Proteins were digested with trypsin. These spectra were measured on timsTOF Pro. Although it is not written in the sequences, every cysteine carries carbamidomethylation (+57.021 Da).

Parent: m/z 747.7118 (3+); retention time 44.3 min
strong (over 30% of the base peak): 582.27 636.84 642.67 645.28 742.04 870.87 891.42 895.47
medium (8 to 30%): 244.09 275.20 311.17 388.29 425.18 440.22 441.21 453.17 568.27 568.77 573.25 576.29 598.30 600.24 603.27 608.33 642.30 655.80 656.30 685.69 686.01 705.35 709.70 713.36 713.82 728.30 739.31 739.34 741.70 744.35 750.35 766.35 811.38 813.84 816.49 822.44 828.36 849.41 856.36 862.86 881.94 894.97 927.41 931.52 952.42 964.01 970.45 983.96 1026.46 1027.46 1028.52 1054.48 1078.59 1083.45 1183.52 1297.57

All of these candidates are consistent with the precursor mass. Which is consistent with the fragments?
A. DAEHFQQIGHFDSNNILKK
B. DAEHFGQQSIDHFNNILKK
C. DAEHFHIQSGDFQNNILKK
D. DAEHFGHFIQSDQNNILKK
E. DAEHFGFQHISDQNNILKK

Answer: A
Count of matched b and y ions: 19 for A, 9 for B, 9 for C, 10 for D and 9 for E.

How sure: secure
Annotated peaks: 275.20 y2; 388.29 y3; 816.49 y7; 931.52 y8; 1078.59 y9; 608.33 y10(2+); 636.84 y11(2+); 894.97 y15(2+); 642.67 y16(3+); 685.69 y17(3+); 453.17 b4; 600.24 b5; 728.30 b6; 856.36 b7; 1026.46 b9; 582.27 b10(2+); 655.80 b11(2+); 813.84 b14(2+); 870.87 b15(2+); 927.41 b16(2+); 983.96 b17(2+); 952.42 b8-NH3; 573.25 b10-H2O(2+); 425.18 a4; 828.36 a7; 741.70 precursor-H2O(3+); 742.04 precursor-NH3(3+); 895.47 y15(2+) M+1